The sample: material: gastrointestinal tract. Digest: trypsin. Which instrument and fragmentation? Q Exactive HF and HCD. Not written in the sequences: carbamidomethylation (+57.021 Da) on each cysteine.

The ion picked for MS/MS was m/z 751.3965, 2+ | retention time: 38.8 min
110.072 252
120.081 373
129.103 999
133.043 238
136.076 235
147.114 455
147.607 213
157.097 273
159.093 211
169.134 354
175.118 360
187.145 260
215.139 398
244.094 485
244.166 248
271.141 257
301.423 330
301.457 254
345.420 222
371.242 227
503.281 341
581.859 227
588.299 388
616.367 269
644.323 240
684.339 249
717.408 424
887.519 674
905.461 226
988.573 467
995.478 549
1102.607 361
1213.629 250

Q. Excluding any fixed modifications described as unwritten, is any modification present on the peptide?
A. No, there is none to report.

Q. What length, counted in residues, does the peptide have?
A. 14 residues long.

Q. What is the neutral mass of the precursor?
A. The m/z less the proton mass (1.00728), all multiplied by 2, is 1500.778 Da.

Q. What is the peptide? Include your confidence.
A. GVNENTGLTLEQVK
Match confidence: secure
Other candidates: none

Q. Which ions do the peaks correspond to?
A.
a2 129.103
y1 147.114
b2 157.097
int(LT-CO) 187.145
int(LT) 215.139
int(NE) 244.094
b3 271.141
y4 503.281
y5 616.367
y6 717.408
y8 887.519
y9 988.573
y10 1102.607
y11-H2O 1213.629

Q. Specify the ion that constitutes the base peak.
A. Assignment for m/z 129.103: a2, i.e. the first 2 residues (GV), charge 1+, minus CO.

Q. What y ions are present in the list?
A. y1, y4, y5, y6, y8, y9 and y10.

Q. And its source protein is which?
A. Calcium-transporting ATPase (atp2a3, A0A2R8QJH4), residues 17 to 30.